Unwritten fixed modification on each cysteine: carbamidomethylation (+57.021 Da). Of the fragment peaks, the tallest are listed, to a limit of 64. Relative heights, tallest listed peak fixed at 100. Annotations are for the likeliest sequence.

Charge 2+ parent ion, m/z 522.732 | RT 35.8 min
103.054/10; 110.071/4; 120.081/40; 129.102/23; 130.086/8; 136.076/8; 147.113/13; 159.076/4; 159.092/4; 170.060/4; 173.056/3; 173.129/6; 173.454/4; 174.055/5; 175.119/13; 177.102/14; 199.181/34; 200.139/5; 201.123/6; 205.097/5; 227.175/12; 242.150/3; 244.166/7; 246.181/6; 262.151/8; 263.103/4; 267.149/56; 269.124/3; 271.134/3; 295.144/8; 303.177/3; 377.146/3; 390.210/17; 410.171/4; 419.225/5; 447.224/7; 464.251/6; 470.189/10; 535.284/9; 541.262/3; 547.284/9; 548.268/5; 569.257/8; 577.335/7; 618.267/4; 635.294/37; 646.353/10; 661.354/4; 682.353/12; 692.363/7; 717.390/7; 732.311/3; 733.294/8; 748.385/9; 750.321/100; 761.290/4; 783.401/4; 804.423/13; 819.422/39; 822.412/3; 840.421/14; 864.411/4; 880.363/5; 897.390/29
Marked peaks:
175.119 → y1 +R
303.177 → y2 +Q
390.210 → y3 +S
635.294 → y5 +NM
750.321 → y6 +D
897.390 → y7 +F
295.144 → b2 +FF
410.171 → b3 +D
618.267 → y5-NH3
732.311 → y6-H2O
733.294 → y6-NH3
880.363 → y7-NH3
267.149 → a2
263.103 → int. FD
377.146 → int. FDN
120.081 → imm. F
Call: FFDNMSQR [near certain]
PTMs: none; Cleavages seen: 6 of 7

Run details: The study's record names Sulfurospirillum multivorans and Sulfurospirillum cavolei NBRC 109482. Proteomics of Sulfurospirillum multivorans and Sulfurospirillum cavolei to study fermentative hydrogen production. Cells were grown on pyruvate alone (fermentation) or pyruvate with fumarate as electron acceptor (respiration), and their proteomes were compared to identify the hydrogenase and enzymes involved in fermentation. Cells lysed by bead mill; crude extract run briefly into SDS gel, band excised, reduced, alkylated, trypsin digested, ZipTip desalted; nano-LC C18 90 min gradient, Orbitrap Fusion DDA with HCD. Sample details: material: cells; extract: crude extract, short SDS gel cleanup. Digested with trypsin. Setup: Orbitrap Fusion, HCD.